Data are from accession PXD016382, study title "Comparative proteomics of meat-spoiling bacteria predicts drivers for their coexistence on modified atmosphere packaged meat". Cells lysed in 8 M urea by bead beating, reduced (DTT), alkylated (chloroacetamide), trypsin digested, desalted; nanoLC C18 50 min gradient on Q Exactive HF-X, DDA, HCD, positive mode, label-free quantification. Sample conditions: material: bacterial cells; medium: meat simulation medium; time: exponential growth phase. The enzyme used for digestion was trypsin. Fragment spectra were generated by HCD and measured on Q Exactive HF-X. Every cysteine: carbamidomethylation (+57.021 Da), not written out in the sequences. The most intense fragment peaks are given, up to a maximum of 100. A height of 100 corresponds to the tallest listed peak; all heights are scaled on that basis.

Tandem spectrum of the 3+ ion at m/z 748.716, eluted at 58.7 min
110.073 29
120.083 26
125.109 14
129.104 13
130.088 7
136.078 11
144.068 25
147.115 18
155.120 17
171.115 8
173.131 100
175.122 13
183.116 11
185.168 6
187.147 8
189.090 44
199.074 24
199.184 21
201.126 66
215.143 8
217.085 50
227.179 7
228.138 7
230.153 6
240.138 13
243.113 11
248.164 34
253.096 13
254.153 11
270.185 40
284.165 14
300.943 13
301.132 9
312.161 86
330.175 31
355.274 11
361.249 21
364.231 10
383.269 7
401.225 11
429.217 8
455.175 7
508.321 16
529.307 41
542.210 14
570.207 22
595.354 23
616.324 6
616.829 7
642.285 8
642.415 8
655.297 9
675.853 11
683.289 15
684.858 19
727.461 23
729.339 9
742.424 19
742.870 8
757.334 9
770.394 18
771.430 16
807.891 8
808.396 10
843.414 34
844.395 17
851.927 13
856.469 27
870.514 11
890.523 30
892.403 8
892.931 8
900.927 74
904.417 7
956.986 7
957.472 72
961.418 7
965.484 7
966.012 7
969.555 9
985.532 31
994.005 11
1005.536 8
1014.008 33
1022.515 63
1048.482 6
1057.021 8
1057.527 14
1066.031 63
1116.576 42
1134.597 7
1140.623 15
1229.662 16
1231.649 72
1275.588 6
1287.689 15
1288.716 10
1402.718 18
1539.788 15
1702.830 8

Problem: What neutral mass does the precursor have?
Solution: Evaluating 3 × (m/z − 1.00728) gives 2243.126 Da.

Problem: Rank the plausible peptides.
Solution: LSGGGAVYHDFGNLNFSFLTK, 0.99

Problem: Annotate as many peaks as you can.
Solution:
m/z 110.073: immonium H
m/z 120.083: immonium F
m/z 129.104: y1-H2O
m/z 130.088: y1-NH3
m/z 136.078: immonium Y
m/z 147.115: y1
m/z 173.131: a2
m/z 183.116: b2-H2O
m/z 201.126: b2
m/z 228.138: internal GAV
m/z 230.153: a3
m/z 240.138: b3-H2O
m/z 243.113: internal GGGA
m/z 248.164: y2
m/z 361.249: y3
m/z 508.321: y4
m/z 595.354: y5
m/z 742.424: y6
m/z 770.394: y13++
m/z 843.414: y14-NH3++
m/z 851.927: y14++
m/z 856.469: y7
m/z 956.986: y17-NH3++
m/z 965.484: y17++
m/z 969.555: y8
m/z 994.005: y18++
m/z 1014.008: y19-NH3++
m/z 1022.515: y19++
m/z 1057.021: y20-H2O++
m/z 1057.527: y20-NH3++
m/z 1066.031: y20++
m/z 1140.623: y10
m/z 1275.588: b13
m/z 1287.689: y11
m/z 1402.718: y12
m/z 1539.788: y13
Likely interfering peptide: DTLLDAMDHPEDYPQLTIR/3 at m/z 748.37, with y1 175.122, b2 217.085, y6 727.461, y7 890.523, y9 1134.597, y10 1231.649